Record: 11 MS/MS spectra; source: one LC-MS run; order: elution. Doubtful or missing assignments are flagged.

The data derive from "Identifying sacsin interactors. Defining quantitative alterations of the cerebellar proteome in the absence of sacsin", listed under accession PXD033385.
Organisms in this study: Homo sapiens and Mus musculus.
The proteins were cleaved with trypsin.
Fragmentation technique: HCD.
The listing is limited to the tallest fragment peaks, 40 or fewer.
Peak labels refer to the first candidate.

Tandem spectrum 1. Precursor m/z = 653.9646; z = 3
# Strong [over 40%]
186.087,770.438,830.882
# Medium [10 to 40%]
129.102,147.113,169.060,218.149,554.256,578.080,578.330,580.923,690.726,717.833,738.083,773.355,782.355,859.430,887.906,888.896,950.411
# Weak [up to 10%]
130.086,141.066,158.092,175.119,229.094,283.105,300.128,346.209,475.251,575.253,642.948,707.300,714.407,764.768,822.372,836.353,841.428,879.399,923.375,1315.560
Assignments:
m/z 147.113: y1 +K
m/z 218.149: y2 +A
m/z 346.209: y3 +Q
m/z 475.251: y4 +E
m/z 707.300: y6 +CE
m/z 836.353: y7 +E
m/z 923.375: y8 +S
m/z 717.833: y12^2+
m/z 782.355: y13^2+ +E
m/z 830.882: y14^2+ +P
m/z 887.906: y15^2+ +N
m/z 186.087: b2 +AN
m/z 300.128: b3 +N
m/z 129.102: y1-H2O
m/z 130.086: y1-NH3
m/z 773.355: y13-H2O^2+
m/z 822.372: y14-NH3^2+
m/z 879.399: y15-NH3^2+
m/z 169.060: b2-NH3
m/z 283.105: b3-NH3
m/z 554.256: b10-NH3^2+
m/z 158.092: a2
m/z 229.094: int. NN
Likeliest peptide: ANNPEQNRLSECEEQAK [almost certain, 99%]
Modified residues: none | Chemical formula: C77H126N26O32S | Theoretical neutral mass: 1958.8752 Da | Intensity explained: 62%

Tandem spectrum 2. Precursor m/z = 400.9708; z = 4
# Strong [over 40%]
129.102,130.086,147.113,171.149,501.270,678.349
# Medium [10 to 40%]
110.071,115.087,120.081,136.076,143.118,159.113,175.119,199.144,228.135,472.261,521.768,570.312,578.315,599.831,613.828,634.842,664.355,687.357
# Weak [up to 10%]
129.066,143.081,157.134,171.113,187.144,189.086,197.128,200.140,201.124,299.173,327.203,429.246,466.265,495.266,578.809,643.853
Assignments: none made
Likeliest peptide: none found

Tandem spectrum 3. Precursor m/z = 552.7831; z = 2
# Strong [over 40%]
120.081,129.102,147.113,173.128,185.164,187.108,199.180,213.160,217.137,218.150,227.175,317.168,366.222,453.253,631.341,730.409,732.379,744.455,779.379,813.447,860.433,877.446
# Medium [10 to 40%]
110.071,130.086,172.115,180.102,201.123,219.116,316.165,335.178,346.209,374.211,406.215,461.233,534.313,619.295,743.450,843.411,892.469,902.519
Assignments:
m/z 147.113: y1 +K
m/z 619.295: y5
m/z 732.379: y6 +L
m/z 860.433: y7 +Q
m/z 843.411: b7
m/z 129.102: y1-H2O
m/z 130.086: y1-NH3
m/z 217.137: a2
Likeliest peptide: MLQLVEES(+27.99)K [highly likely, 85%]
Modified residues: formylation on S8 | Chemical formula: C47H81N11O17S | Theoretical neutral mass: 1103.5533 Da | Intensity explained: 21% | Organism: Homo sapiens

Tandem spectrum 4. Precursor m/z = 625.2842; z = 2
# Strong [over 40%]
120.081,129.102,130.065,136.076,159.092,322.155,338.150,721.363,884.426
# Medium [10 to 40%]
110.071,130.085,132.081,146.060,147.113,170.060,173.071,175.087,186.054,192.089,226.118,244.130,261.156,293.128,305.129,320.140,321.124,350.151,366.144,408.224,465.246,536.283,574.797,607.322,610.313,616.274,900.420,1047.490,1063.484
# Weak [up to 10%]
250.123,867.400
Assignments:
m/z 147.113: y1 +K
m/z 261.156: y2 +N
m/z 408.224: y3 +F
m/z 465.246: y4 +G
m/z 536.283: y5 +A
m/z 607.322: y6 +A
m/z 721.363: y7 +N
m/z 884.426: y8 +Y
m/z 1047.490: y9 +Y
m/z 366.144: b2 +W(+15.99)Y
m/z 129.102: y1-H2O
m/z 130.085: y1-NH3
m/z 244.130: y2-NH3
m/z 867.400: y8-NH3
m/z 175.087: a1
m/z 338.150: a2
m/z 616.274: p-H2O^2+
m/z 120.081: imm. F
m/z 136.076: imm. Y
m/z 159.092: imm. W
Likeliest peptide: W(+15.99)YYNAAGFNK [more likely than not, 75%]

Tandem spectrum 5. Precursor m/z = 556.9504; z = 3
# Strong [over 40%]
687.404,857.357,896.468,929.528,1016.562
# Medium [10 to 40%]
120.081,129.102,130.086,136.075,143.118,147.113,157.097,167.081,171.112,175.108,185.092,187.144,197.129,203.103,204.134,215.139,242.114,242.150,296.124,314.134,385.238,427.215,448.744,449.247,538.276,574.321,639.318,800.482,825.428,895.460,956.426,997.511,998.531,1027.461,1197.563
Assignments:
m/z 538.276: y4
m/z 639.318: y5 +T
m/z 857.357: y7 +CD
m/z 956.426: y8 +V
m/z 1027.461: y9 +A
m/z 1197.563: y11 +GL
m/z 203.103: b2 +TT
m/z 185.092: b2-H2O
m/z 242.114: b3-H2O
m/z 175.108: a2
m/z 242.150: int. GLA
m/z 296.124: int. DTP-H2O
m/z 314.134: int. DTP
Likeliest peptide: TTGLVGLAVCDTPHER [highly likely, 90%]
Modified residues: none | Chemical formula: C70H117N21O24S | Theoretical neutral mass: 1667.8301 Da | Intensity explained: 32% | Organism: Mus musculus

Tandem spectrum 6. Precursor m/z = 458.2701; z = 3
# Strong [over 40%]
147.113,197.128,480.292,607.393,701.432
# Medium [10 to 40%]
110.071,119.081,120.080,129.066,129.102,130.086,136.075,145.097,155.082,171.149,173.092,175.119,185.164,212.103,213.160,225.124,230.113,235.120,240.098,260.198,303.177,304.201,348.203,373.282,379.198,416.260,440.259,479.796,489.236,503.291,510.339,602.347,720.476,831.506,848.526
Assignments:
m/z 147.113: y1 +K
m/z 260.198: y2 +L
m/z 373.282: y3 +L
m/z 510.339: y4 +H
m/z 607.393: y5 +P
m/z 304.201: y5^2+
m/z 720.476: y6 +L
m/z 848.526: y7 +Q
m/z 225.124: b2 +(-18.01)-EL
m/z 129.102: y1-H2O
m/z 130.086: y1-NH3
m/z 831.506: y7-NH3
m/z 416.260: y7-NH3^2+
m/z 480.292: y8-NH3^2+
m/z 379.198: b4-H2O
m/z 197.128: a2
m/z 145.097: int. AT-CO
m/z 155.082: int. AT-H2O
m/z 173.092: int. AT
m/z 212.103: int. TQ-H2O
m/z 230.113: int. TQ
m/z 235.120: int. PH
m/z 348.203: int. LPH
m/z 110.071: imm. H
Likeliest peptide: (-18.01)-ELATQQLPHLLK [more likely than not, 70%]

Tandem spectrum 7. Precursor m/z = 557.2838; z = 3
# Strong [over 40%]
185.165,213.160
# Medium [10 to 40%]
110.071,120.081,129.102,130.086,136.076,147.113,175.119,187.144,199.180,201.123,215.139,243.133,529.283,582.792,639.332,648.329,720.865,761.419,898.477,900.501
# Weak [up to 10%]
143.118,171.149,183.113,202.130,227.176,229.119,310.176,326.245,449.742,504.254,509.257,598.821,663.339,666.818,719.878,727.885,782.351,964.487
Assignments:
m/z 175.119: y1 +R
m/z 504.254: y4 +SQN
m/z 509.257: y8^2+
m/z 582.792: y9^2+ +F
m/z 639.332: y10^2+ +L
m/z 720.865: y11^2+ +Y
m/z 229.119: b2 +EV
m/z 201.123: a2
m/z 120.081: imm. F
m/z 136.076: imm. Y
Likeliest peptide: EVYLFERIDSQNR via the M+1 peak [almost certain, 99%]
Modified residues: none | Chemical formula: C73H113N21O24 | Theoretical neutral mass: 1667.8267 Da | Intensity explained: 30%

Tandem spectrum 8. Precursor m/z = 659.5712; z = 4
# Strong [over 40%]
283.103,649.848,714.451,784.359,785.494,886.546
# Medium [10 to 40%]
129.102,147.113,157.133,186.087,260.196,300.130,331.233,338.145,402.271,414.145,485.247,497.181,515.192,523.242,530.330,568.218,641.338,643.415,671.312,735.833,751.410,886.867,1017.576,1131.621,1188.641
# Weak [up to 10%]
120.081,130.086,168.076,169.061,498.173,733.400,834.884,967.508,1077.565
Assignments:
m/z 485.247: y7^2+
m/z 671.312: y10^2+ +EQD
m/z 735.833: y11^2+ +E
m/z 784.359: y12^2+ +P
m/z 523.242: y12^3+
m/z 834.884: y13^2+ +T
m/z 751.410: b8
m/z 967.508: b10 +IC
m/z 733.400: b8-H2O
m/z 157.133: a2
m/z 120.081: imm. F
Likeliest peptide: ALGAHLTSICTPEEQDFVNDRYR [highly likely, 90%]
Modified residues: none | Chemical formula: C113H175N33O38S | Theoretical neutral mass: 2634.2496 Da | Intensity explained: 19% | Organism: Mus musculus

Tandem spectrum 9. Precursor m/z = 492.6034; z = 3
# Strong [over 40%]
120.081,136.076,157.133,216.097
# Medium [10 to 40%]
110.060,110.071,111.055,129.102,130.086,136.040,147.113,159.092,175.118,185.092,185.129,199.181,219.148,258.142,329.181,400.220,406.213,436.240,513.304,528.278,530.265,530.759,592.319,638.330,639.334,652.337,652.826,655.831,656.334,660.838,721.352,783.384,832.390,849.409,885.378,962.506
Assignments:
m/z 147.113: y1 +K
m/z 406.213: y3 +MQ
m/z 592.319: y5 +SV
m/z 721.352: y6 +E
m/z 849.409: y7 +Q
m/z 962.506: y8 +L
m/z 185.129: b2 +AI
m/z 400.220: b4 +SQ
m/z 513.304: b5 +I
m/z 129.102: y1-H2O
m/z 130.086: y1-NH3
m/z 258.142: y2-NH3
m/z 832.390: y7-NH3
m/z 157.133: a2
m/z 329.181: int. ISQ
Likeliest peptide: AISQILQESVMQK via the M+1 peak [almost certain, 99%]
Modified residues: none | Chemical formula: C63H111N17O21S | Theoretical neutral mass: 1473.7861 Da | Intensity explained: 35% | Organism: Mus musculus

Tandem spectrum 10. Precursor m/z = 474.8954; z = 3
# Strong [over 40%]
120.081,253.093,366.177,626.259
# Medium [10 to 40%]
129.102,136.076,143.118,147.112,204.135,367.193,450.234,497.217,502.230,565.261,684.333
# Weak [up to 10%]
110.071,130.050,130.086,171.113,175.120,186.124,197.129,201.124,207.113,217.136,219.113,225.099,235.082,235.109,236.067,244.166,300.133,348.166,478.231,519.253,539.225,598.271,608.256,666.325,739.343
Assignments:
m/z 147.112: y1 +K
m/z 204.135: y2 +G
m/z 367.193: y3 +Y
m/z 450.234: y4 +T(-18.01)
m/z 684.333: y6 +FS
m/z 253.093: b2 +DH
m/z 366.177: b3 +I
m/z 497.217: b4 +M
m/z 626.259: b5 +E
m/z 739.343: b6 +I
m/z 129.102: y1-H2O
m/z 130.086: y1-NH3
m/z 186.124: y2-H2O
m/z 519.253: y5-H2O
m/z 666.325: y6-H2O
m/z 235.082: b2-H2O
m/z 348.166: b3-H2O
m/z 225.099: a2
m/z 207.113: int. FS-CO
m/z 235.109: int. FS
m/z 110.071: imm. H
m/z 120.081: imm. F
m/z 136.076: imm. Y
Likeliest peptide: DHIMEIFST(-18.01)YGK [highly likely, 85%]; DHIMEIFS(-18.01)TYGK [less likely, 5%]
Localization is not certain.
Modified residues: dehydration on T9 | Chemical formula: C65H95N15O19S | Theoretical neutral mass: 1421.6649 Da | Intensity explained: 79%

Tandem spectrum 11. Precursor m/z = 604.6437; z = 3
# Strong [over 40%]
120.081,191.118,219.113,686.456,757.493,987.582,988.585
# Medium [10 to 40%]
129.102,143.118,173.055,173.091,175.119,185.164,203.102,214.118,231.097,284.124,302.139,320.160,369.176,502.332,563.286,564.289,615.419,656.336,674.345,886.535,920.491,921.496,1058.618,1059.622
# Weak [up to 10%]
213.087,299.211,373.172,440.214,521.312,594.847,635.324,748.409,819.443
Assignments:
m/z 175.119: y1 +R
m/z 674.345: y6
m/z 214.118: b3 +GVG
m/z 656.336: y6-H2O
m/z 129.102: a2
Likeliest peptide: GVGIISEGNET(-18.01)VEDIAAR [less likely, 15%]; GVGIIS(-18.01)EGNETVEDIAAR [less likely, 10%]; GVGIISEGNE(-18.01)TVEDIAAR [less likely, 5%]; GVGIISE(-18.01)GNETVEDIAAR [less likely, 5%]
Localization is not certain.